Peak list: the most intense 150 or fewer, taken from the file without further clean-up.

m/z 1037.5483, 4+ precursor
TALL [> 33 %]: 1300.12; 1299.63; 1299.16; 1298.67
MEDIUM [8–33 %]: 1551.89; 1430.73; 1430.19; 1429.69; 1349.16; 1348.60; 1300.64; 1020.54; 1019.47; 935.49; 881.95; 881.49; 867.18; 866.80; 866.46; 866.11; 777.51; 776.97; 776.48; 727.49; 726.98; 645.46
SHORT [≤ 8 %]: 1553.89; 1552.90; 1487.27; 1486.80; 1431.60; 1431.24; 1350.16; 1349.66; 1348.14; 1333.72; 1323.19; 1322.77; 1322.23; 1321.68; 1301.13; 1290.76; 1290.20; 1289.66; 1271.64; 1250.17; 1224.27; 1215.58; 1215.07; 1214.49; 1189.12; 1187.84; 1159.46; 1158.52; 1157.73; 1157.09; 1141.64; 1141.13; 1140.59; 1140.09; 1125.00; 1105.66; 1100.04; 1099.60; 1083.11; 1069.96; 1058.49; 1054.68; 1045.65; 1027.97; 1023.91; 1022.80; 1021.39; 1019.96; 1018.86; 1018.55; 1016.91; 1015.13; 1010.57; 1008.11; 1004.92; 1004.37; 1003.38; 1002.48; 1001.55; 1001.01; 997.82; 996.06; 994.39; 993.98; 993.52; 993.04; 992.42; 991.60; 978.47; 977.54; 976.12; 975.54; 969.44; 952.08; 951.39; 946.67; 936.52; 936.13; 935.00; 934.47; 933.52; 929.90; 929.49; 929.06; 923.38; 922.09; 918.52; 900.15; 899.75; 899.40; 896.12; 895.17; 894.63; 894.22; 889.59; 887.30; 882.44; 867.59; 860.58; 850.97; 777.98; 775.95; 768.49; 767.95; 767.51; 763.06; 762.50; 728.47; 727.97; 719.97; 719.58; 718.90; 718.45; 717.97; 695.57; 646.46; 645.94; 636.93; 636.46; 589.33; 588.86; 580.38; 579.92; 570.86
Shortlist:
1. K[iTRAQ8plex]GSITSVQAIYVPADDLTDPAPATTFAHLDATTVLSR, probability 0.90
Modifications: an iTRAQ 8-plex tag on K1
Monoisotopic mass: 4146.1792 Da
Measured neutral mass: 4146.164 Da
Peak annotations:
m/z 645.46: b10²⁺
m/z 726.98: b11²⁺
m/z 776.48: b12²⁺
m/z 866.46: y25³⁺
m/z 935.49: y18²⁺
m/z 977.54: b7
m/z 978.47: b7 M+1
m/z 1105.66: b8
m/z 1298.67: y25²⁺
m/z 1299.63: b23-H2O²⁺ or b23-NH3²⁺
m/z 1348.60: y26²⁺
m/z 1430.19: y27²⁺
m/z 1551.89: b12
m/z 1552.90: b12 M+1

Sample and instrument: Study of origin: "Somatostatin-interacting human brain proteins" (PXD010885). Sample species: Homo sapiens. Sample details: material: brain frontal lobe extract; clinical group: non-dementia postmortem; extract: streptavidin affinity capture eluate with biotinylated somatostatin peptide baits; mixed baits: SST28, SST14, SST14Δ7–10 control. Digestion protease: trypsin. Instrument: Orbitrap Fusion ETD, CID. MS2 resolution: low (0.5 m/z tolerance).